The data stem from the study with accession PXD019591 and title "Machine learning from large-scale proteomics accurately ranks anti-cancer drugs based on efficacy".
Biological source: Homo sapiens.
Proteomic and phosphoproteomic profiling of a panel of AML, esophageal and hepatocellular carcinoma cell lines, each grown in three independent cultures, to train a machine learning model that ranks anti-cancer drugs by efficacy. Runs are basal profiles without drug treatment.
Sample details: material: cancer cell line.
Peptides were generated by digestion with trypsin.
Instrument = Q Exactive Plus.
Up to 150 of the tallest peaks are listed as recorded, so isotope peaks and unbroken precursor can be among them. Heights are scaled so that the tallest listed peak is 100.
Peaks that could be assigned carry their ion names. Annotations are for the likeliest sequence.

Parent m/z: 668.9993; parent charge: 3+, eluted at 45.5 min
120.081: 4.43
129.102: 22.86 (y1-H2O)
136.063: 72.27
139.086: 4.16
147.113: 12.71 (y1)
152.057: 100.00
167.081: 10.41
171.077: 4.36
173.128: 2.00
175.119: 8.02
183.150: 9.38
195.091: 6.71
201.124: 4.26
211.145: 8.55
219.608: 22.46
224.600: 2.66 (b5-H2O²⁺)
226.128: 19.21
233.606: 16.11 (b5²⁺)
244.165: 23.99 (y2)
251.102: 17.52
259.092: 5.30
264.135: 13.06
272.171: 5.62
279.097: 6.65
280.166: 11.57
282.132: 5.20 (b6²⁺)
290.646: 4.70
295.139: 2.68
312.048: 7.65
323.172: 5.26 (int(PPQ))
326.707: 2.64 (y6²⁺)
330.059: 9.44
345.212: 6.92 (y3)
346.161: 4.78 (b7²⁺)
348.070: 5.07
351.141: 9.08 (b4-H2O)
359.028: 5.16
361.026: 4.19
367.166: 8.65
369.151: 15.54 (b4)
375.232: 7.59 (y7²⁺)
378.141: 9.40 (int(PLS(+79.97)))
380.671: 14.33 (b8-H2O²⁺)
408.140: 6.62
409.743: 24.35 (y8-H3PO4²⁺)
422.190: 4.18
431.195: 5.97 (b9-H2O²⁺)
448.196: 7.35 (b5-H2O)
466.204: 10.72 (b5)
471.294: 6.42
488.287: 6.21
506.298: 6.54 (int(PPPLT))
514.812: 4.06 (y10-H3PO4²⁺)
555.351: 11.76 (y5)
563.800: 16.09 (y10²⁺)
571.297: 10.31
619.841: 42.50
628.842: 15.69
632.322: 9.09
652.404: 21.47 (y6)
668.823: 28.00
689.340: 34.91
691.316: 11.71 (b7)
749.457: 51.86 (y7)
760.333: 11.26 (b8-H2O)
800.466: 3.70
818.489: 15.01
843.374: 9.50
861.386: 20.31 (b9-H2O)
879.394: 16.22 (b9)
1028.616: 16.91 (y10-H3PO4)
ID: HGSSPPQSTPLS(+79.97)PPPLTPK - very strong
PTMs: phosphorylation on S12; Elemental formula: C86H138N23O30P; Explained intensity: 41%; Backbone bonds with an ion: 11 of 18; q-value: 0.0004; Protein's organism: Homo sapiens; Cleavage: one end was not made by the enzyme; Order not fixed by the main ion series: H1-S4, S8-T9, P10-S12, P15-L16